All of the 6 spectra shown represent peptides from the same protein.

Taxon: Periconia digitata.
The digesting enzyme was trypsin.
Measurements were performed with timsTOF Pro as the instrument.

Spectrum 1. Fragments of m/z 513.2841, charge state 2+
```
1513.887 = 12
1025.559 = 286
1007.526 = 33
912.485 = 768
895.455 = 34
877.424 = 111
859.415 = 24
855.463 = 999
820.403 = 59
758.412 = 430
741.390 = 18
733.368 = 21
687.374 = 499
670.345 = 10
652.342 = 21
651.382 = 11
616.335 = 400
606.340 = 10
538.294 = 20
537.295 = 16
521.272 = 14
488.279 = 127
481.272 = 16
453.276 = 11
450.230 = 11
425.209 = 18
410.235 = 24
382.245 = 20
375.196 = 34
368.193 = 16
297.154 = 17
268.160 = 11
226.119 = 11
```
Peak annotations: 375.20 [y3], 488.28 [y4], 616.34 [y5], 687.37 [y6], 758.41 [y7], 855.46 [y8], 912.49 [y9], 268.16 [b3], 410.24 [b5], 538.29 [b6], 651.38 [b7], 670.35 [y6-NH3], 741.39 [y7-NH3], 895.46 [y9-NH3], 521.27 [b6-NH3], 382.25 [a5], 226.12 [internal GPA], 297.15 [internal GPAA], 368.19 [internal PAAQ], 481.27 [internal PAAQL]
Sequence: IGPAAQLAER [near certain]

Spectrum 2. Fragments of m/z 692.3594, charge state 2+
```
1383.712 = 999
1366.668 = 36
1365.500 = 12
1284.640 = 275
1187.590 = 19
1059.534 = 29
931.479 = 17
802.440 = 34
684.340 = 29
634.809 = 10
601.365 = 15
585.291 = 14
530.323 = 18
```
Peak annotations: 530.32 [y5], 601.37 [y6], 802.44 [y8], 931.48 [y9], 1059.53 [y10], 1187.59 [y11], 1284.64 [y12], 585.29 [y11-H2O^2], 1383.71 [precursor]
Sequence: VPQQESNAGLNVK [near certain]

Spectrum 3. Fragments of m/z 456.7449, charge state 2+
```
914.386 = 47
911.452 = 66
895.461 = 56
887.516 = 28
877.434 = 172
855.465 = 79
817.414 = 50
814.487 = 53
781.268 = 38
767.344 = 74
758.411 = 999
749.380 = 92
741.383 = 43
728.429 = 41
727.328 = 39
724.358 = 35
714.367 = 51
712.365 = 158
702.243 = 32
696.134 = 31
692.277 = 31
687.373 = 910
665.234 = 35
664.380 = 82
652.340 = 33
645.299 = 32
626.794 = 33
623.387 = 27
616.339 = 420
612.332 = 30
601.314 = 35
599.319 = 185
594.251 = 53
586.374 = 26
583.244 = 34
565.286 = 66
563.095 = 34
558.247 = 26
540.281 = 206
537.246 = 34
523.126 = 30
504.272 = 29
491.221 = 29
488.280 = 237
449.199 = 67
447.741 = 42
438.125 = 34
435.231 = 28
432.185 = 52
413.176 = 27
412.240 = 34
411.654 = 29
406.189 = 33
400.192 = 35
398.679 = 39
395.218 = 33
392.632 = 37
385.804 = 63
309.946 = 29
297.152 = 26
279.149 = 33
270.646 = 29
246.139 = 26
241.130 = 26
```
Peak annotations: 488.28 [y4], 616.34 [y5], 687.37 [y6], 758.41 [y7], 855.47 [y8], 297.15 [b4], 599.32 [y5-NH3], 741.38 [y7-NH3], 447.74 [precursor-H2O^2]
Sequence: GPAAQLAER [near certain]

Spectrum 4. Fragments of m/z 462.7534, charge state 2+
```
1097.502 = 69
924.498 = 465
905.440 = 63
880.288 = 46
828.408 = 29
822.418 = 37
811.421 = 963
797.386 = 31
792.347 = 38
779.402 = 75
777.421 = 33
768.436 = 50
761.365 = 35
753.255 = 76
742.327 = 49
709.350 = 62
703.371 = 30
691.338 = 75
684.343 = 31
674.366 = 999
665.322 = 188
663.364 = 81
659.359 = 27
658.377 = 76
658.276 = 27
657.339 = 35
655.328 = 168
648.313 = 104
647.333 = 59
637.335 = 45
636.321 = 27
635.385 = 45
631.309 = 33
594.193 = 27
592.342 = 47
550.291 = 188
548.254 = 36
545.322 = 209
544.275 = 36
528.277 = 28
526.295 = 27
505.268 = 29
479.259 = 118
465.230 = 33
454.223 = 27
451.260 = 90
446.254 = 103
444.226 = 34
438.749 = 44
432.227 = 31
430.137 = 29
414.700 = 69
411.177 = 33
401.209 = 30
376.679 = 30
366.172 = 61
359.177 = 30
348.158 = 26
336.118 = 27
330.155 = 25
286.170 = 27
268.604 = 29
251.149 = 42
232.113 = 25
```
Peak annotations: 446.25 [y4], 545.32 [y5], 674.37 [y6], 811.42 [y7], 251.15 [b2], 479.26 [b4], 592.34 [b5], 663.36 [b6], 657.34 [y6-NH3], 451.26 [a4], 635.39 [a6], 366.17 [internal HEV]
Sequence: IHEVLADK [very likely]

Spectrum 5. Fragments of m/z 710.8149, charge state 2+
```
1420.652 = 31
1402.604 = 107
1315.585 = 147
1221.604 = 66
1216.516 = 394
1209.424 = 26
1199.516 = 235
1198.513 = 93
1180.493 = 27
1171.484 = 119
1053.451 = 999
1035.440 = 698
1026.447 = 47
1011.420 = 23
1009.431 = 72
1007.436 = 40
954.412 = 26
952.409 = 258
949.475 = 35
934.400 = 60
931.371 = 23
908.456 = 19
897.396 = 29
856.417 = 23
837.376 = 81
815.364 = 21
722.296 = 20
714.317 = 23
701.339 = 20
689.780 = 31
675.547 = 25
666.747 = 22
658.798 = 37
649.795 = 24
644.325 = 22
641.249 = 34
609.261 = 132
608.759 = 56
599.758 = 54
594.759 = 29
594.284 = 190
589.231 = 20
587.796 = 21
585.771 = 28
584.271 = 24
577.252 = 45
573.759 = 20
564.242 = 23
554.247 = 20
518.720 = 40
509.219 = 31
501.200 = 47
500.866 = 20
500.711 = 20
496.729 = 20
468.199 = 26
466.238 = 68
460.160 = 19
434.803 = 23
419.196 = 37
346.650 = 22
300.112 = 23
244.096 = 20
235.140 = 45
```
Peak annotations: 1026.45 [y9], 466.24 [b5], 837.38 [b8], 419.20 [b8^2], 952.41 [b9], 1053.45 [b10], 1216.52 [b11], 608.76 [b11^2], 1315.59 [b12], 346.65 [b7-NH3^2], 934.40 [b9-H2O], 468.20 [b9-NH3^2], 1035.44 [b10-H2O], 518.72 [b10-NH3^2], 1198.51 [b11-H2O], 599.76 [b11-H2O^2]
Sequence: HGISAQDQDTYVS [near certain]

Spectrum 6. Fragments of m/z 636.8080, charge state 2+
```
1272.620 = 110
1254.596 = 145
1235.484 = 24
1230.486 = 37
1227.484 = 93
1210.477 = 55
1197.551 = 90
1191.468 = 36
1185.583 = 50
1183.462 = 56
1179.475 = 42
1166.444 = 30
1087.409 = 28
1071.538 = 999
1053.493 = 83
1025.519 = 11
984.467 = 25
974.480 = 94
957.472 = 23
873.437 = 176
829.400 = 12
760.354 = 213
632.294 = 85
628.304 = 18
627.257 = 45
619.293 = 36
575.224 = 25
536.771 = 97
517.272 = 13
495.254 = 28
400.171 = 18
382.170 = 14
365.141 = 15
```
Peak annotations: 517.27 [y4], 632.29 [y5], 760.35 [y6], 873.44 [y7], 974.48 [y8], 1071.54 [y9], 1185.58 [y10], 957.47 [y8-NH3], 382.17 [b4-H2O], 495.25 [b5-H2O], 628.30 [precursor-NH3^2]
Sequence: SNPTLQDNVER [near certain]

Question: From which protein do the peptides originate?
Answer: Mannitol-1-phosphate 5-dehydrogenase (PDIGIT_LOCUS10693, A0A9W4XR37).

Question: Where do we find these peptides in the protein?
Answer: VPQQESNAGLNVK (165-177), IHEVLADK (239-246), HGISAQDQDTYVS (267-279), SNPTLQDNVER (286-296), IGPAAQLAER (312-321), GPAAQLAER (313-321).

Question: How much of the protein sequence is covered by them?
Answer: They account for 55 of the protein's 389 residues (14%).